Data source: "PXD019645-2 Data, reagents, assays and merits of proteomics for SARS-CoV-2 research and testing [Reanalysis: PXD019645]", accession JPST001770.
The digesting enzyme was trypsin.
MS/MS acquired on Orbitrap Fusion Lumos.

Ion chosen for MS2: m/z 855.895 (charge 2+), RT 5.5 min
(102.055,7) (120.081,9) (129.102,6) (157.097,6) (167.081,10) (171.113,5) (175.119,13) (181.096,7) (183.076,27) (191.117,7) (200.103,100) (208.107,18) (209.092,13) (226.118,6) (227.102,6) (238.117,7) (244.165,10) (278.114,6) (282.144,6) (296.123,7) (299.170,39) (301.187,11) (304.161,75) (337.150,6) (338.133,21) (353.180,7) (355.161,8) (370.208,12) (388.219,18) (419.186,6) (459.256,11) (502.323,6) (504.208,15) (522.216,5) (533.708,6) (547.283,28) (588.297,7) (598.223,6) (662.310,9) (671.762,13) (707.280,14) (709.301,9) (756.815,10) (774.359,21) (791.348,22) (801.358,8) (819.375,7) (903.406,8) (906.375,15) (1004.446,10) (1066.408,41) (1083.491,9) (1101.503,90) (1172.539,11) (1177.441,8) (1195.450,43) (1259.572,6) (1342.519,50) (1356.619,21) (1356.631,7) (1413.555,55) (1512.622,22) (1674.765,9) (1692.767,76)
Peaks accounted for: {"y2": 244.165, "y3": 301.187, "y4": 388.219, "y5": 459.256, "y6": 588.297, "y8": 774.359, "y9": 903.406, "y10": 1004.446, "y11": 1101.503, "y12": 1172.539, "y13": 1259.572, "y14": 1356.631, "b2": 226.118, "b3": 355.161, "y1-H2O": 129.102, "y4-H2O": 370.208, "y11-H2O": 1083.491, "b2-H2O": 208.107, "b2-NH3": 209.092, "b3-H2O": 337.150, "b3-NH3": 338.133, "b5-NH3": 522.216, "b8-NH3": 791.348, "int PSAP": 353.180, "imm E": 102.055}
Likeliest peptide: QPEPSAPTEGEEASGPK
Probability correct: 99%
Mods: none | Calculated monoisotopic mass: 1709.7744 Da | Observed mass: 1709.775 Da | Order not fixed by the main ion series: Q1-P2, G10-E11, P16-K17